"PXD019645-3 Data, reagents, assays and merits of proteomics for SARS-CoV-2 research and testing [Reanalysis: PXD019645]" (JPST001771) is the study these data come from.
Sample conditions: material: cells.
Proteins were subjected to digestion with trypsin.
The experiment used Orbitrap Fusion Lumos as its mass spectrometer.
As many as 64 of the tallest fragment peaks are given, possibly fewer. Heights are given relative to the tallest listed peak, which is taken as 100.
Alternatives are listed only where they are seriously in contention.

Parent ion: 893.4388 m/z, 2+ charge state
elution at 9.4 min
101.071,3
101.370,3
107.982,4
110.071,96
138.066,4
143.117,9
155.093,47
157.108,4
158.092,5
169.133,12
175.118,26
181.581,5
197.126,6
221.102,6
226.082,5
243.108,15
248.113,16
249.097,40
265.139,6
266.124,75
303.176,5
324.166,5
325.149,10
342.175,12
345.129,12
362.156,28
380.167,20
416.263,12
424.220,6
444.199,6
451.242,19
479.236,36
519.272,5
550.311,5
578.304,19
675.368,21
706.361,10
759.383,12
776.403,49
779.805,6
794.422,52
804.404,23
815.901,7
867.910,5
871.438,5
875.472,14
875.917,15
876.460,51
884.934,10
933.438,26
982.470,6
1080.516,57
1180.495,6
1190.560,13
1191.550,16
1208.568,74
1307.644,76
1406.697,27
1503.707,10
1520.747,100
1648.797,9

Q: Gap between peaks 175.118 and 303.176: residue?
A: Subtraction gives 128.058, which matches the residue mass of glutamine (Q) (128.059).

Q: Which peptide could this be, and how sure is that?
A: HQNVVQFEEC[Carbamidomethyl]VLQR (99%)

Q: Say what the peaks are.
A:
175.118	y1
303.176	y2
416.263	y3
675.368	y5
804.404	y6
933.438	y7
1080.516	y8
1208.568	y9
1307.644	y10
1406.697	y11
1520.747	y12
1648.797	y13
266.124	b2
380.167	b3
479.236	b4
578.304	b5
706.361	b6
982.470	b8
157.108	y1-H2O
158.092	y1-NH3
1190.560	y9-H2O
1191.550	y9-NH3
1503.707	y12-NH3
815.901	y13-H2O^2
248.113	b2-H2O
249.097	b2-NH3
362.156	b3-H2O
451.242	a4
550.311	a5
884.934	parent-NH3^2
243.108	int(QN)
342.175	int(QNV)
101.071	imm Q
110.071	imm H

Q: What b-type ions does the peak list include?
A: b2, b3, b4, b5, b6 and b8.

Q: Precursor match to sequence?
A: Compared with the calculated m/z (893.4387), the error amounts to +0.1 ppm.

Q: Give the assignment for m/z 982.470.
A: At m/z 982.470 the ion is b8, which denotes the first 8 residues (HQNVVQFE), charge 1+.

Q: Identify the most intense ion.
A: Peak m/z 1520.747 -> y12: the last 12 residues (NVVQFEECVLQR), charge 1+.